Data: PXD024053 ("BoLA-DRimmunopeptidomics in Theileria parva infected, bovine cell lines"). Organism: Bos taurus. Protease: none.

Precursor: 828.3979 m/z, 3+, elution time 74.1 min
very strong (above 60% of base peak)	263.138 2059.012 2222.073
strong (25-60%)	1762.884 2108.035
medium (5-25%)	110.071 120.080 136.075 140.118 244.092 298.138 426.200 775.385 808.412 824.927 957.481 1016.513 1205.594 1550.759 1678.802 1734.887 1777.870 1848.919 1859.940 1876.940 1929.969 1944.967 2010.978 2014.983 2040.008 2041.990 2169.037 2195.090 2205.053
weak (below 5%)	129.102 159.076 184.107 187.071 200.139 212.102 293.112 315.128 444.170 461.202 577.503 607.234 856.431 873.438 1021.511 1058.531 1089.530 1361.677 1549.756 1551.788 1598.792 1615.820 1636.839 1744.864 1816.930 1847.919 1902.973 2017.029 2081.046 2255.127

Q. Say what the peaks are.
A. 110.071: Imm-H; 120.080: Imm-F; 136.075: Imm-Y; 159.076: a2; 187.071: b2; 244.092: b3; 315.128: b4; 444.170: b5; 607.234: b6; 775.385: y15++; 856.431: y8; 957.481: y9; 1058.531: y10; 1205.594: y11; 1361.677: y13; 1549.756: y15; 1678.802: y16; 1777.870: y17; 1876.940: y18; 2040.008: y19; 2169.037: y20; 2222.073: y21-H2O

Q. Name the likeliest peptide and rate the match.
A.
  DAGAEYVVESTGVFTTMEKAGAHL: 0.99
Likely also present: NPPYDKGAFRIEINFPAEYPF (3+, m/z 829.08): 212.102: b2; 263.138: y2; 426.200: y3; 1615.820: b14; 1762.884: b15; 1859.940: b16